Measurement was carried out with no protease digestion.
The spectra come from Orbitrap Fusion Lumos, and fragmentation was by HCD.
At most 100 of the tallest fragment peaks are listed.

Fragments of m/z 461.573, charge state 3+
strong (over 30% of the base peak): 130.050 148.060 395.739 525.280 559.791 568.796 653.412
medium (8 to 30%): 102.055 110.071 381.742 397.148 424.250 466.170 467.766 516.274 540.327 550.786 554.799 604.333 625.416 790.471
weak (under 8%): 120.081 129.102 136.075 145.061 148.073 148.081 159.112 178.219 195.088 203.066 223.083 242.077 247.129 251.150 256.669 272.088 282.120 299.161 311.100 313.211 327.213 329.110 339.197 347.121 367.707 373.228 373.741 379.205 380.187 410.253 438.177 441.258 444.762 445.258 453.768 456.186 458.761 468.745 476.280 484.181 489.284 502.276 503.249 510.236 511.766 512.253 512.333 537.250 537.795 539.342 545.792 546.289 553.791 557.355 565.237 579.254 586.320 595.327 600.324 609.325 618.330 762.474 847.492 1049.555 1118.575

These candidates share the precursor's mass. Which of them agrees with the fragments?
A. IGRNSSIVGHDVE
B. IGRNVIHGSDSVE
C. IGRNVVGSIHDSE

Choice B, IGRNVIHGSDSVE.

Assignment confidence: 0.99
Peak identities: 102.055: imm E | 110.071: imm H | 130.050: y1-H2O+ | 145.061: internal GS | 148.060: y1+ | 195.088: internal HG | 203.066: internal SD | 247.129: y2+ | 251.150: internal IH | 282.120: internal HGS | 327.213: b3+ | 347.121: internal GSDS | 395.739: b7++ | 397.148: internal HGSD | 424.250: b8++ | 441.258: b4+ | 458.761: b9-H2O++ | 467.766: b9++ | 512.333: a5+ | 516.274: b10-H2O++ | 525.280: b10++ | 540.327: b5+ | 559.791: b11-H2O++ | 568.796: b11++ | 609.325: b12-H2O++ | 618.330: b12++ | 625.416: a6+ | 653.412: b6+ | 762.474: a7+ | 790.471: b7+ | 847.492: b8+ | 1049.555: b10+ | 1118.575: b11-H2O+